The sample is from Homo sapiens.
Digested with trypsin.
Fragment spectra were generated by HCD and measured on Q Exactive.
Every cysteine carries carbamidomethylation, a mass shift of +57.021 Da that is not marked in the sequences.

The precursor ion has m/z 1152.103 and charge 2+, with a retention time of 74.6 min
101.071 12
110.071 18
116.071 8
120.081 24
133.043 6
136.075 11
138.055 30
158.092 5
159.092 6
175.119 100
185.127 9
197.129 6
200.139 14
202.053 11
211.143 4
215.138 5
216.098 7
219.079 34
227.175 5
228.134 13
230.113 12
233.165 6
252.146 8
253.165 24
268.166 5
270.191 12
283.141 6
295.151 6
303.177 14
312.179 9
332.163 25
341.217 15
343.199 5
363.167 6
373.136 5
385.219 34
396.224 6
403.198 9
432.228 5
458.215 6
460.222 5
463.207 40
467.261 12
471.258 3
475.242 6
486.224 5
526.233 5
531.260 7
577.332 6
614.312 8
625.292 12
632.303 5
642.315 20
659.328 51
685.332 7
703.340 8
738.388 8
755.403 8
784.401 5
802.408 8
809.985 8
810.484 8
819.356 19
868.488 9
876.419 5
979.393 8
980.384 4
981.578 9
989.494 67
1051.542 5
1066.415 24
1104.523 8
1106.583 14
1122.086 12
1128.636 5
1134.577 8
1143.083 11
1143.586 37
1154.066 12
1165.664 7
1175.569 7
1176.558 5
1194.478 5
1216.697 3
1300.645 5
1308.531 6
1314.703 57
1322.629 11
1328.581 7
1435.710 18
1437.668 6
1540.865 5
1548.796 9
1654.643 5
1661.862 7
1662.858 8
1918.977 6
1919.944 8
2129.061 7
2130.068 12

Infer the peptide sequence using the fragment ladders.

For precursor m/z 1152.103 and charge 2+: neutral mass 2302.191 Da.

Here is the y series, read from the C-terminus and starting from water plus a proton (19.018):
y1 175.119: +156.101 = R
y2 312.179: +137.060 = H
y3 475.242: +163.063 = Y
y ion 876.419: +401.177 = a gap, not read here
y ion 989.494: +113.075 = L/I
y ion 1104.523: +115.029 = D
y ion 1175.569: +71.046 = A
y ion 1322.629: +147.060 = F
y ion 1435.710: +113.081 = L/I
y ion 1548.796: +113.086 = L/I
y ion 1661.862: +113.066 = L/I
y ion 1918.977: +257.115 = a gap consistent with A + W, or E + Q
Remainder from the last y ion to MH+: 384.22 = a gap, not read here

b series, reading in from the N-terminus, initial value a proton (1.007):
b2 270.191: +269.184 = a gap consistent with L/I + R
b3 385.219: +115.028 = D
b5 642.315: +257.096 = a gap consistent with C(+57.02) + P, or E + Q
b6 755.403: +113.088 = L/I
b7 868.488: +113.085 = L/I
b8 981.578: +113.090 = L/I
b9 1128.636: +147.058 = F
b ion 1314.703: +186.067 = a gap consistent with W, or A + D, or E + G
b ion 1540.865: +226.162 = tentatively L/I + L/I
b ion 2129.061: +588.196 = a gap, not read here
Taking water and the last b ion from MH+ leaves 156.13 = R

The complement of y 876.419 lies 113.08 from b 1540.865: L/I
The complement of y 475.242 lies 288.10 from b 1540.865: a gap consistent with C(+57.02) + Q

Reading, N- to C-terminus: [269.184 Da]D[257.096 Da]LLLFADLL[288.10 Da]YHR (unresolved stretches are given as masses). L = Leu or Ile.

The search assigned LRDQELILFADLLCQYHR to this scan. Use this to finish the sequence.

Gap 269.184 -> LR (269.185)
Gap 257.096 -> QE (257.101)
Gap 288.10 -> C(+57.02)Q (288.089)
Calculated mass 2302.189 Da; observed 2302.191 Da.

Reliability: confident, 99%
Peak identities: y1 +R at 175.119, y2 +H at 312.179, y3 +Y at 475.242, y6 +LCQ at 876.419, y7 +L at 989.494, y8 +D at 1104.523, y9 +A at 1175.569, y10 +F at 1322.629, y11 +L at 1435.710, y12 +I at 1548.796, y13 +L at 1661.862, y15 +QE at 1918.977, b2 +LR at 270.191, b3 +D at 385.219, b5 +QE at 642.315, b6 +L at 755.403, b7 +I at 868.488, b8 +L at 981.578, b9 +F at 1128.636, b11 +AD at 1314.703, b13 +LL at 1540.865, b17 at 2129.061, y1-NH3 at 158.092, y2-NH3 at 295.151, y3-NH3 at 458.215, b2-NH3 at 253.165, b5-NH3 at 625.292, precursor-H2O^2+ at 1143.083, precursor-NH3^2+ at 1143.586, internal LI at 227.175, internal DQE at 373.136, Imm-Q at 101.071, Imm-H at 110.071, Imm-F at 120.081, Imm-C(cam) at 133.043, Imm-Y at 136.075, y13 iso1 at 1662.858, b17 iso1 at 2130.068